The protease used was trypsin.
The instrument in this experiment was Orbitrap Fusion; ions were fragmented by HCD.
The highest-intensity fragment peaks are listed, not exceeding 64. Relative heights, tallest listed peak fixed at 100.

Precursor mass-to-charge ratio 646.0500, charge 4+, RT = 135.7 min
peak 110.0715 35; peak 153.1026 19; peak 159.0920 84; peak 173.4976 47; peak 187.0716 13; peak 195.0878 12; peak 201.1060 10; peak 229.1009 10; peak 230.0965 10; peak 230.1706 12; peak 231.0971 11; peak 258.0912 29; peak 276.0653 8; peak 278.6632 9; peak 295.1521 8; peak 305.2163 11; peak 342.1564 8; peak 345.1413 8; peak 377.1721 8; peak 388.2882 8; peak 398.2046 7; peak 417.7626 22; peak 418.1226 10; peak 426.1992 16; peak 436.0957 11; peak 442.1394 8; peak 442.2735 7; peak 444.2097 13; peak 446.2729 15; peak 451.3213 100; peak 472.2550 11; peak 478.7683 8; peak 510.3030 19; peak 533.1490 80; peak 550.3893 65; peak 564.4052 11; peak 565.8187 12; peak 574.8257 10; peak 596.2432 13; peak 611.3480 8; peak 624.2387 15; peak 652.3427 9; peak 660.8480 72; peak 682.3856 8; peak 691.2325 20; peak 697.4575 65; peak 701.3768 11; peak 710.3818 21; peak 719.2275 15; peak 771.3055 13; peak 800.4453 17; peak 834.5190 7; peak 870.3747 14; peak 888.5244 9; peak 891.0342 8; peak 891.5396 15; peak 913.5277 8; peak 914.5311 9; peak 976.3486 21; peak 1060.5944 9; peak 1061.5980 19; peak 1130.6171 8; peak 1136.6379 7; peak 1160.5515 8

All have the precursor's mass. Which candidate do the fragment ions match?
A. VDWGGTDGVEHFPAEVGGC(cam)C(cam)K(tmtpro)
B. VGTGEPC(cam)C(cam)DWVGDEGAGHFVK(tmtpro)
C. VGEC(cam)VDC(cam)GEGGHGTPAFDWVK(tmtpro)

Choice B, VGTGEPC(cam)C(cam)DWVGDEGAGHFVK(tmtpro). In terms of matched b and y ions, the counts are 2 for A, 13 for B and 2 for C.

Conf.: 0.99
Annotation: 110.0715 -> immonium H; 159.0920 -> immonium W; 187.0716 -> GE internal; 195.0878 -> GH internal; 230.0965 -> PC(cam)-CO internal; 258.0912 -> PC(cam) internal; 276.0653 -> C(cam)D internal; 305.2163 -> cleaved tag; 342.1564 -> GHF internal; 345.1413 -> GTGE internal; 417.7626 -> y4++; 418.1226 -> PC(cam)C(cam) internal; 426.1992 -> b5-H2O; 436.0957 -> C(cam)C(cam)D internal; 444.2097 -> b5; 446.2729 -> y5++; 451.3213 -> y1; 510.3030 -> y7++; 533.1490 -> PC(cam)C(cam)D internal; 550.3893 -> y2; 565.8187 -> y8-H2O++; 574.8257 -> y8++; 660.8480 -> y10++; 697.4575 -> y3; 701.3768 -> y11-H2O++; 710.3818 -> y11++; 719.2275 -> PC(cam)C(cam)DW internal; 834.5190 -> y4; 891.5396 -> y5; 976.3486 -> b9